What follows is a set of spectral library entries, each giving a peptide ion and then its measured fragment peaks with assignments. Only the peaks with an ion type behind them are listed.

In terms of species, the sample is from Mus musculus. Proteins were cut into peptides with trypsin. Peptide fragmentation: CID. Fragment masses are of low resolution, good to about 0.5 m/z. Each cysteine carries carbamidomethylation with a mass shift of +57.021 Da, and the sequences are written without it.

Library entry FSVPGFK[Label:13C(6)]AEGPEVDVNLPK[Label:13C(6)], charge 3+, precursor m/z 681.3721
217.01 3 b2-H2O
234.97 3 b2
249.98 2 y2
316.20 27 b3-H2O
333.92 3 b3
537.22 3 y10++
570.38 11 y16+++
673.23 2 y6-H2O
691.39 4 y6
692.46 2 y6 13C
733.81 3 b14++
790.30 5 y7
855.22 100 y16++
904.57 2 y17++
969.47 3 b9
ID confidence: 99%